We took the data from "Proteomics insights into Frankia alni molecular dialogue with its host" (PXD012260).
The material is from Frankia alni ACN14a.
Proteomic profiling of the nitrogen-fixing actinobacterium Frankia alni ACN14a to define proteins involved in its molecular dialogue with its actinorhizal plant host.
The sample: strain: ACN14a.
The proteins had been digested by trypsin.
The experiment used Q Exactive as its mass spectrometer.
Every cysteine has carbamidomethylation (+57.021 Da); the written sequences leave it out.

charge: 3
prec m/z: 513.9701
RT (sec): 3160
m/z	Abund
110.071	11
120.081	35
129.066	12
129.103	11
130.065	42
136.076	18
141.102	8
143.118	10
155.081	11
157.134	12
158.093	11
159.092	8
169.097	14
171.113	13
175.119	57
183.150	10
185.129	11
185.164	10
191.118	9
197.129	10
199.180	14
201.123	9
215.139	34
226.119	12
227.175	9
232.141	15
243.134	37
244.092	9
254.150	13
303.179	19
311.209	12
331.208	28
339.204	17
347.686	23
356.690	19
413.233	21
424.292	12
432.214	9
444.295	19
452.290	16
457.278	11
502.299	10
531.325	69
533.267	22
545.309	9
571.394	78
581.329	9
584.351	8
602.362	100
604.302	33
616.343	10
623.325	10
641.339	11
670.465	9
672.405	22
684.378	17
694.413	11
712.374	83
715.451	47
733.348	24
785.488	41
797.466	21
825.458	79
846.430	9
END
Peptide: QRPTASALLASLVGR
How sure: 0.99
Chemical formula: C66H118N22O20
Precursor mass error: -0.5 ppm
Backbone bonds with an ion: 9 of 14
Peaks accounted for: 602.362 y6; 712.374 b7; 825.458 b8; 531.325 y5; 175.119 y1; 715.451 y7; 331.208 y3; 347.686 b7-H2O²⁺; 797.466 a8; 413.233 b8²⁺; 444.295 y4; 356.690 b7²⁺; 684.378 a7; 232.141 y2; 199.180 internal-LL-CO; 157.134 internal-AL-CO; 641.339 b6; 158.093 y1-NH3; 185.129 internal-AL; 623.325 b6-H2O; 227.175 internal-LL; 201.123 internal-SL; 584.351 y6-H2O
Further peaks fit a co-eluting peptide: IGPAIIELEATEQR, charge 3, m/z 513.95; its peaks: 171.113 b2; 303.179 y2; 339.204 b4; 452.290 b5; 533.267 y4; 604.302 y5; 694.413 b7; 733.348 y6; 846.430 y7